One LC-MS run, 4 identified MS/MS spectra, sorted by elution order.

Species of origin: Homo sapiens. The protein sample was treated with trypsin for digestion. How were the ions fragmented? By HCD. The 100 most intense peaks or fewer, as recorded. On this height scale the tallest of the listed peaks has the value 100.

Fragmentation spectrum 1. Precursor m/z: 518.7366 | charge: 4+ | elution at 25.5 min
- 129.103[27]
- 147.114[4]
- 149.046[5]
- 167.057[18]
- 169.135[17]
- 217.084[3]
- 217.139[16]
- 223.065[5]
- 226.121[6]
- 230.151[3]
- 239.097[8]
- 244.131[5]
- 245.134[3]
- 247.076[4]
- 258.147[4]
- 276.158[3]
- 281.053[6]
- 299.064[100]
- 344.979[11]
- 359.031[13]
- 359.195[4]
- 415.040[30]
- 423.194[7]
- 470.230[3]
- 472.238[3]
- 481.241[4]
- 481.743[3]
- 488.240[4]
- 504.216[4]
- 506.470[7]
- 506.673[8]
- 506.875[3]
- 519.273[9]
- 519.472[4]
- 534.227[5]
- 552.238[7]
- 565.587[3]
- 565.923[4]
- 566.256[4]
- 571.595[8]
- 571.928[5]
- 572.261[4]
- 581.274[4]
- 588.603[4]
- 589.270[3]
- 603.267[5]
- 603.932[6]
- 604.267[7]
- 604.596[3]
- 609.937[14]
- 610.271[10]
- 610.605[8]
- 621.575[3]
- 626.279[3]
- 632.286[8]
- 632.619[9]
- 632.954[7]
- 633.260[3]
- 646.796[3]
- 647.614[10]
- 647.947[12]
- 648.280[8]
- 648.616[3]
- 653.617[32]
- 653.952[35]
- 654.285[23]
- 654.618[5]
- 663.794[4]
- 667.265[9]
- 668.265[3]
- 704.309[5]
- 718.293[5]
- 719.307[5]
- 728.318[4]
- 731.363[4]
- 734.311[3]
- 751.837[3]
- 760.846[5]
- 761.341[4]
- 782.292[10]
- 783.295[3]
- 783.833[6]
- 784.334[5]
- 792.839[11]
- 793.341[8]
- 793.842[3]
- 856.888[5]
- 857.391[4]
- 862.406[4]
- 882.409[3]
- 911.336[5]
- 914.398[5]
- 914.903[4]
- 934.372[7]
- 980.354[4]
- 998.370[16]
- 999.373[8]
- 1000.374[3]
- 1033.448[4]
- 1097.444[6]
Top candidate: IMDKEETKVSEDDEM(ox)EK - 99%
Fragment assignments:
129.103: y1-H2O
147.114: y1
217.139: a2
258.147: y2-H2O
276.158: y2
359.195: y3-CH4SO
423.194: y3
488.240: y4-CH4SO
504.216: int MDKE
534.227: y4-H2O
552.238: y4
571.595: y14^3+
571.928: y14^3+ isotope
572.261: y14^3+ 2nd isotope
603.267: y5-CH4SO
604.267: y10-H2O^2+
609.937: y15^3+
610.271: y15^3+ isotope
610.605: y15^3+ 2nd isotope
653.617: y16^3+
653.952: y16^3+ isotope
654.285: y16^3+ 2nd isotope
654.618: y16^3+ 3rd isotope
663.794: y11^2+
667.265: y5
668.265: y5 isotope
718.293: y6-CH4SO
719.307: y12-H2O^2+
728.318: y12^2+
751.837: b13-H2O^2+
760.846: b13^2+
761.341: b13^2+ isotope
782.292: y6
783.295: y6 isotope
783.833: y13-H2O^2+
784.334: y13-H2O^2+ isotope
792.839: y13^2+
793.341: y13^2+ isotope
793.842: y13^2+ 2nd isotope
856.888: y14^2+
857.391: y14^2+ isotope
911.336: y7
914.398: y15^2+
914.903: y15^2+ isotope
934.372: y8-CH4SO
980.354: y8-H2O
998.370: y8
999.373: y8 isotope
1000.374: y8 2nd isotope
1097.444: y9

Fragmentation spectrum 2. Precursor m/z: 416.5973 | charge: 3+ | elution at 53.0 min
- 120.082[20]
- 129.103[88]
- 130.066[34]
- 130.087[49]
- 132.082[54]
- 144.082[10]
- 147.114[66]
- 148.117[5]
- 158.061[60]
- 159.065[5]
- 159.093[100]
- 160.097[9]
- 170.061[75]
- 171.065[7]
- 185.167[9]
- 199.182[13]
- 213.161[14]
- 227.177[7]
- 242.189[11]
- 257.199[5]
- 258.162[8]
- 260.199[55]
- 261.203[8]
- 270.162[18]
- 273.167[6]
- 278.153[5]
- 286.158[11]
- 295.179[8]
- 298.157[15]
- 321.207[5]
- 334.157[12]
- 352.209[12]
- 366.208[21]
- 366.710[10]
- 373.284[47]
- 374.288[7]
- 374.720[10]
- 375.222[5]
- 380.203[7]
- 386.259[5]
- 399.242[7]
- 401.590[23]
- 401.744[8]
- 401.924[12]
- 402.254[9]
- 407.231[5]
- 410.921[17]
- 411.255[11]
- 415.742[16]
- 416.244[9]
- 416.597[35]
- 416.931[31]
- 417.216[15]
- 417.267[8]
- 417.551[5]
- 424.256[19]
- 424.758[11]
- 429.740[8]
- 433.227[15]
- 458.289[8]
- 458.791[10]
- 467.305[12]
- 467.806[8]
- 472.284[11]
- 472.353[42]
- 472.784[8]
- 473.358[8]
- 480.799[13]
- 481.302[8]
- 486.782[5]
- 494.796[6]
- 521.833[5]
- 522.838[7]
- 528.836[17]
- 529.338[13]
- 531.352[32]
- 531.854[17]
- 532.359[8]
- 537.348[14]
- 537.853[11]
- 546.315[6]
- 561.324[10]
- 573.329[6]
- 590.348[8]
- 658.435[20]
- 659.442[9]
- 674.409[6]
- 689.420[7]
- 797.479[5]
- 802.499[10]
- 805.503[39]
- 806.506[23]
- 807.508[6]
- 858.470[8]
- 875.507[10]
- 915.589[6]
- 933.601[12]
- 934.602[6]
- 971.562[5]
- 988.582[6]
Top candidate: WKKFWVILK - 99%
Fragment assignments:
120.082: F immonium
129.103: y1-H2O
130.087: y1-NH3
147.114: y1
148.117: y1 isotope
159.093: W immonium
160.097: W immonium isotope
185.167: int VI-CO
199.182: int IL-CO
213.161: int VI
227.177: int IL
242.189: y2-H2O
257.199: int KK
258.162: int WV-CO
260.199: y2
261.203: y2 isotope
286.158: int WV
298.157: b2-NH3
321.207: y5-NH3^2+
334.157: int FW
373.284: y3
374.288: y3 isotope
380.203: b5-NH3^2+
399.242: int WVI
410.921: prec-NH3^3+
411.255: prec-NH3^3+ isotope
416.597: prec^3+
416.931: prec^3+ isotope
417.267: prec^3+ 2nd isotope
429.740: b6-NH3^2+
433.227: int FWV
458.791: y7-NH3^2+
467.305: y7^2+
467.806: y7^2+ isotope
472.353: y4
473.358: y4 isotope
494.796: b7^2+
522.838: y8-NH3^2+
531.352: y8^2+
531.854: y8^2+ isotope
532.359: y8^2+ 2nd isotope
546.315: int FWVI
561.324: int KFWV
573.329: b4-NH3
590.348: b4
658.435: y5
659.442: y5 isotope
805.503: y6
806.506: y6 isotope
807.508: y6 2nd isotope
858.470: b6-NH3
875.507: b6
933.601: y7
934.602: y7 isotope
971.562: b7-NH3
988.582: b7

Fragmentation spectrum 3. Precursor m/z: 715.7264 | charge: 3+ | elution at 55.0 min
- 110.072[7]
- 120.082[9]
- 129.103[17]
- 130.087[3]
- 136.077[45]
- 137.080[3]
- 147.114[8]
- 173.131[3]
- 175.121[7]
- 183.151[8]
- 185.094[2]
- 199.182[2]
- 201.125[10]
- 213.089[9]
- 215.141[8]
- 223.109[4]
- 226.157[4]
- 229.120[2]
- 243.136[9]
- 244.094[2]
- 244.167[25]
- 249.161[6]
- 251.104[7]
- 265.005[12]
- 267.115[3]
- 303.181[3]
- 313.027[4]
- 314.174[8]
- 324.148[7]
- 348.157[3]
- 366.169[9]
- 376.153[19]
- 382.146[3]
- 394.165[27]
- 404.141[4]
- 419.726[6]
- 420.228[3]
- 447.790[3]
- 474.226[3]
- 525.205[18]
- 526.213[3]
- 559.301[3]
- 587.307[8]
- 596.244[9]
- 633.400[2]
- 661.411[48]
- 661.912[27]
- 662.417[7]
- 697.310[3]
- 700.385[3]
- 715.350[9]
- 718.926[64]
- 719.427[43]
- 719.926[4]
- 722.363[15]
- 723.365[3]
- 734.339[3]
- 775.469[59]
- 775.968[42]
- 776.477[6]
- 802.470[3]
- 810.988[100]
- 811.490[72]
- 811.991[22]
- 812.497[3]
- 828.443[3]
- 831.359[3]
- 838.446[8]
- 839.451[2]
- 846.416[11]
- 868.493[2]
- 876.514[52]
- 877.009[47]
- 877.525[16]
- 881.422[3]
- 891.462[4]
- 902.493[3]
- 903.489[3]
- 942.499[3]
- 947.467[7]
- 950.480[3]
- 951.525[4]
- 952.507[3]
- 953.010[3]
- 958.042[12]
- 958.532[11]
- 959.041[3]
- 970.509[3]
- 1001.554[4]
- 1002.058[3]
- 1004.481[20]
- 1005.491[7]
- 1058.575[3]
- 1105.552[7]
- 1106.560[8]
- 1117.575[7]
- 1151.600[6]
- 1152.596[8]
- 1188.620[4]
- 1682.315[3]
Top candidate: (ac)-TSYMAIDGSALVPLRQKPR - 99%
Fragment assignments:
136.077: Y immonium
137.080: Y immonium isotope
175.121: y1
201.125: int ID-CO
213.089: b2-H2O
223.109: int SY-CO
226.157: int KP
229.120: int ID
251.104: int SY
366.169: a3
376.153: b3-H2O
382.146: int SYM
394.165: b3
447.790: y7^2+
525.205: b4
526.213: b4 isotope
596.244: b5
661.411: y12^2+
661.912: y12^2+ isotope
662.417: y12^2+ 2nd isotope
718.926: y13^2+
719.427: y13^2+ isotope
719.926: y13^2+ 2nd isotope
775.469: y14^2+
775.968: y14^2+ isotope
776.477: y14^2+ 2nd isotope
802.470: y15-NH3^2+
810.988: y15^2+
811.490: y15^2+ isotope
811.991: y15^2+ 2nd isotope
812.497: y15^2+ 3rd isotope
876.514: y16^2+
877.009: y16^2+ isotope
958.042: y17^2+
1001.554: y18^2+
1002.058: y18^2+ isotope

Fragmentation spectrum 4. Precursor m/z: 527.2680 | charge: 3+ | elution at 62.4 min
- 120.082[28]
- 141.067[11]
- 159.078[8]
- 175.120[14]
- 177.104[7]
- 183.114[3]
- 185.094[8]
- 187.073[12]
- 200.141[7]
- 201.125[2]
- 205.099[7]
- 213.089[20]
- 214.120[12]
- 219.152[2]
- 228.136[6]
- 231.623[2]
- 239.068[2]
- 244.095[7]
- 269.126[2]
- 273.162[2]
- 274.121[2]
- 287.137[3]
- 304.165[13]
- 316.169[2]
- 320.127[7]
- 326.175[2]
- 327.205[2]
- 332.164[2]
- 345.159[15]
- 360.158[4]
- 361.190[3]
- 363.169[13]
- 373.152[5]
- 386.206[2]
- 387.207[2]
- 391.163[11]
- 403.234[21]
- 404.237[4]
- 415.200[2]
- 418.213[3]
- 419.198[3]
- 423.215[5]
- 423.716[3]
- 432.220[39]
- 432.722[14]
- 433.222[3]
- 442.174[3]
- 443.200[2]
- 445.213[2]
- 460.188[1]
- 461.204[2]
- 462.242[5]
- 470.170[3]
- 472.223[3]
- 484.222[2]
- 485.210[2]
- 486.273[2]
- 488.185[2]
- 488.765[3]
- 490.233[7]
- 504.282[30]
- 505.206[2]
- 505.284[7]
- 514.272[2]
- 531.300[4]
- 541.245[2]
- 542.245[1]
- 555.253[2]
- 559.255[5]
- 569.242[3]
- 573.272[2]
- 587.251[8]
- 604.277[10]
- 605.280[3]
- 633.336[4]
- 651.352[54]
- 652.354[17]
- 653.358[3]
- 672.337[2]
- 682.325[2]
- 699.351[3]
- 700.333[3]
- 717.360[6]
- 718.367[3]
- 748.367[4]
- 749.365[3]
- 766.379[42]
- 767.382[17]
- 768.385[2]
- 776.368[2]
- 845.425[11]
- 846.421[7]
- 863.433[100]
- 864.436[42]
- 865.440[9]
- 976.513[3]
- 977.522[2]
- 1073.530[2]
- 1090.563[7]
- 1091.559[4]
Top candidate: ADGFVNLPDFTVER - 99%
Fragment assignments:
120.082: F immonium
159.078: a2
175.120: y1
177.104: int GF-CO
183.114: int TV-H2O
185.094: int PD-CO
187.073: b2
200.141: int NL-CO
201.125: int TV
205.099: int GF
213.089: int PD
214.120: int VN
228.136: int NL
244.095: b3
287.137: y2-NH3
304.165: y2
320.127: int DGF
326.175: int LPD
327.205: int VNL
360.158: int PDF
361.190: int FVN
363.169: a4
373.152: b4-H2O
386.206: y3-NH3
391.163: b4
403.234: y3
404.237: y3 isotope
418.213: int GFVN
419.198: int DGFV
423.215: y7-H2O^2+
423.716: y7-H2O^2+ isotope
432.220: y7^2+
432.722: y7^2+ isotope
433.222: y7^2+ 2nd isotope
461.204: int PDFT
462.242: a5
472.223: b5-H2O
486.273: y4-H2O
488.765: y8^2+
490.233: b5
504.282: y4
505.284: y4 isotope
587.251: b6-NH3
604.277: b6
605.280: b6 isotope
633.336: y5-H2O
651.352: y5
652.354: y5 isotope
653.358: y5 2nd isotope
699.351: b7-H2O
700.333: b7-NH3
717.360: b7
718.367: b7 isotope
748.367: y6-H2O
749.365: y6-H2O isotope
766.379: y6
767.382: y6 isotope
768.385: y6 2nd isotope
845.425: y7-H2O
846.421: y7-H2O isotope
863.433: y7
864.436: y7 isotope
865.440: y7 2nd isotope
976.513: y8
977.522: y8 isotope
1073.530: y9-NH3
1090.563: y9
1091.559: y9 isotope